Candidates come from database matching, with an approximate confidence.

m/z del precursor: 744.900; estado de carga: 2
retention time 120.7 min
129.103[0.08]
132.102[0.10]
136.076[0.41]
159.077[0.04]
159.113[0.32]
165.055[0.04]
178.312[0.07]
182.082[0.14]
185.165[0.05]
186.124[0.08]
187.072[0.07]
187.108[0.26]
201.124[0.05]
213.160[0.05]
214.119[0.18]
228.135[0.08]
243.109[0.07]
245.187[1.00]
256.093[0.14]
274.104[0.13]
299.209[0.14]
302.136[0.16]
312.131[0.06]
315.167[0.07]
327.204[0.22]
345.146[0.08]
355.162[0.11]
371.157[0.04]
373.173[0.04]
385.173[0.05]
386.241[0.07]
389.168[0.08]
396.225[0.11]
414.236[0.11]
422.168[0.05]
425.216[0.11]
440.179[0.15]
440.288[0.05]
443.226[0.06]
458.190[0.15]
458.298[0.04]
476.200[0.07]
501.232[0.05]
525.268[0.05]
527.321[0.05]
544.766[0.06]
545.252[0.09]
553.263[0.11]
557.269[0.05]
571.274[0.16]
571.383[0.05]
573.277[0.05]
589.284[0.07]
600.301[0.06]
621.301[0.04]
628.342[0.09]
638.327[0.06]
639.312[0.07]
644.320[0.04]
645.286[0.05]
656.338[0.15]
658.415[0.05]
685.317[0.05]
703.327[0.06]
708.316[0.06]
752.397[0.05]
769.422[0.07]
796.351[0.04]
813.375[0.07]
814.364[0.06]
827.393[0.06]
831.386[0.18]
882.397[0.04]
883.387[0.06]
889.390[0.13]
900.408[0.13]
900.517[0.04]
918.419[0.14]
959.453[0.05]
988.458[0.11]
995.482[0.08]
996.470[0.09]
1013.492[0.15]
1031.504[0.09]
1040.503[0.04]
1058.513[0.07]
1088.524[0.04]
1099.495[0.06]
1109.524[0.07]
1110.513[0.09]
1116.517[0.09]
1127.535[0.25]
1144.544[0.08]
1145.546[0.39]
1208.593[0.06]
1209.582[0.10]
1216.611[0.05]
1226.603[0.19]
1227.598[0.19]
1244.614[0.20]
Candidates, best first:
1) SVDSSINQSIGGVIL, 0.99
Modified residues: none
Monoisotopic mass: 1487.7831 Da
Intensity explained: 53%
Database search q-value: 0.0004
From protein: Fructose-bisphosphate aldolase B (ALDOB, P05062)
Position in protein: 65-79
Measured neutral mass: 1487.785 Da
Residues whose order the peaks leave open: S1-V2
Peak assignments: y1 +L at 132.102, y2 +I at 245.187, y5 +GGV at 458.298, y6 +I at 571.383, y7 +S at 658.415, y9 +NQ at 900.517, b2 +SV at 187.108, b3 +D at 302.136, b4 +S at 389.168, b5 +S at 476.200, b6 +I at 589.284, b7 +N at 703.327, b8 +Q at 831.386, b9 +S at 918.419, b10 +I at 1031.504, b11 +G at 1088.524, b12 +G at 1145.546, b13 +V at 1244.614, b4-H2O at 371.157, b5-H2O at 458.190, b6-H2O at 571.274, b7-H2O at 685.317, b8-H2O at 813.375, b8-NH3 at 814.364, b9-H2O at 900.408, b10-H2O at 1013.492, b12-H2O at 1127.535, b13-H2O at 1226.603, b13-NH3 at 1227.598, a2 at 159.113, int VI-CO at 185.165, int SI at 201.124, int VI at 213.160, int GGV at 214.119, int IN at 228.135, int NQ at 243.109, int SIN at 315.167, int IGGV at 327.204, int SINQ at 443.226
Likely interfering peptide: DASVQVKAC[Carbamidomethyl]AGGYY, 2+, precursor 744.84. Ions: y1 at 182.082, b2 at 187.072, b3 at 274.104, y2 at 345.146, b4 at 373.173, b5 at 501.232, b6 at 600.301, y8 at 889.390, y9 at 988.458, y10 at 1116.517, b12 at 1144.544

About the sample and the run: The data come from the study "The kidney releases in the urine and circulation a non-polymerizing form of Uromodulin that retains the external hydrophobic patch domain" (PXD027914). Sample: Homo sapiens. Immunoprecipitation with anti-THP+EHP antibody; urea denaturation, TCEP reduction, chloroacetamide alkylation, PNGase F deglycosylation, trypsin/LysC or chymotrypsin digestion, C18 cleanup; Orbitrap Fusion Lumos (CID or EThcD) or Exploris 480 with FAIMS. Recorded for this sample: method: Orbitrap Fusion Lumos, chymotrypsin digest, EThcD. The protein sample was treated with chymotrypsin for digestion. Fragmented using HCD.